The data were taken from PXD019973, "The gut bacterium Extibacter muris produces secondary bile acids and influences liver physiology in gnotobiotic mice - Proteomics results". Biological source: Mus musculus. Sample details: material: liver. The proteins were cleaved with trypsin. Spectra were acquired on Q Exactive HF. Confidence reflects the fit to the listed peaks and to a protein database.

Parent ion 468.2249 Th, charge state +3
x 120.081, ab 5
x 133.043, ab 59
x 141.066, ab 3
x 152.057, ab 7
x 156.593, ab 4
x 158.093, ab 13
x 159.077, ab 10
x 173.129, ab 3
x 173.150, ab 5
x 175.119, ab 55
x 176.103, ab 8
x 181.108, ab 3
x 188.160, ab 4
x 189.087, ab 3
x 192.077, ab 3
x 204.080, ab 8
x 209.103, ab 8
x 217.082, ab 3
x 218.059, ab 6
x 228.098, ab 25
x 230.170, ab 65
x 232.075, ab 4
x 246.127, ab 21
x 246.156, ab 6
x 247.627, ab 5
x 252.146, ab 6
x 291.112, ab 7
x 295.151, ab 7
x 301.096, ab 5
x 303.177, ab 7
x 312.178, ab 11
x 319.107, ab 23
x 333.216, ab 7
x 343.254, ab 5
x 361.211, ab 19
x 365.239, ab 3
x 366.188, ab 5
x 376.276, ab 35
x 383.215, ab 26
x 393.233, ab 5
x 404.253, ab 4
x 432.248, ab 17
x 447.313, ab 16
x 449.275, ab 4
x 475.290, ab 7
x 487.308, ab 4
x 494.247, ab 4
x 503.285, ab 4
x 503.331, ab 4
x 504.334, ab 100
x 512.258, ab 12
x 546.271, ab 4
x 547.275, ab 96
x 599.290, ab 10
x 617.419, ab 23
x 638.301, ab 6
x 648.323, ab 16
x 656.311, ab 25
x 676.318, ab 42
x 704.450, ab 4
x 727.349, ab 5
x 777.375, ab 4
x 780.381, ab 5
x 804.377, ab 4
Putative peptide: (+229.16)-MADEAGSEAHR (near certain)
Modified residues: a TMT 6/10/11-plex tag on the N-terminus | Explained intensity: 51% | Backbone bonds with an ion: 10 of 10 | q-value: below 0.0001 | Source protein: Fibrinogen alpha chain (Fga, E9PV24) | Taxon: Mus musculus | Neutral mass: 1401.653 Da
Interpreted peaks: 175.12: y1 +R, 312.18: y2 +H, 156.59: y2++, 383.22: y3 +A, 512.26: y4 +E, 599.29: y5 +S, 656.31: y6 +G, 727.35: y7 +A, 361.21: b1 +(+229.16)-M, 432.25: b2 +A, 547.28: b3 +D, 676.32: b4 +E, 804.38: b6 +AG, 158.09: y1-NH3, 295.15: y2-NH3, 366.19: y3-NH3, 494.25: y4-H2O, 247.63: y4-H2O++, 638.30: y6-H2O, 333.22: a1, 404.25: a2, 648.32: a4, 181.11: int AH-CO, 189.09: int SE-CO, 209.10: int AH, 217.08: int SE, 230.17: whole tag